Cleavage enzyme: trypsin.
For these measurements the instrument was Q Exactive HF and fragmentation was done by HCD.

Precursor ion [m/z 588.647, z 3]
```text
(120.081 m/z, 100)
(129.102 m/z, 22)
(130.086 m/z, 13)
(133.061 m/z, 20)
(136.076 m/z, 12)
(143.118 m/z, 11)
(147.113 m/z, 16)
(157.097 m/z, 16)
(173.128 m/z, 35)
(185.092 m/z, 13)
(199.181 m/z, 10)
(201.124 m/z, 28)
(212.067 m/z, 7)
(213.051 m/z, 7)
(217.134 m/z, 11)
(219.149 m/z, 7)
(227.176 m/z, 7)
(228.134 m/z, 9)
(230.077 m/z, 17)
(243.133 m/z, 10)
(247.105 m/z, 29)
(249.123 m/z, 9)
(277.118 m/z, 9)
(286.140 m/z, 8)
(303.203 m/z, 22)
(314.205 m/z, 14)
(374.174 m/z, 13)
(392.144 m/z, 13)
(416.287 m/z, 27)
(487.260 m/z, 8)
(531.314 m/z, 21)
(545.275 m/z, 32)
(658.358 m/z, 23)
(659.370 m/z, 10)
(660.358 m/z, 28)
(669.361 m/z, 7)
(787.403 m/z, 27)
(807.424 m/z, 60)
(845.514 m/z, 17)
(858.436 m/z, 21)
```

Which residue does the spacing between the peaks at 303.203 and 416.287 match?
gap=113.084; residue=leucine or isoleucine (L/I); residue mass=113.084

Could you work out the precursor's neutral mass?
1762.919 Da, where the mass equals 3 times (m/z − 1.00728).

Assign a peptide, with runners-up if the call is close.
KADMVIEAVFEDLGVK, probability 99%

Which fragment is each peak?
147.113 [y1]; 303.203 [y3]; 416.287 [y4]; 531.314 [y5]; 660.358 [y6]; 807.424 [y7]; 545.275 [b5]; 658.358 [b6]; 787.403 [b7]; 858.436 [b8]; 129.102 [y1-H2O]; 130.086 [y1-NH3]; 157.097 [internal-GV]; 243.133 [internal-IE]; 249.123 [internal-FE-CO]; 277.118 [internal-FE]; 286.140 [internal-DLG]; 392.144 [internal-FED]; 120.081 [imm. F]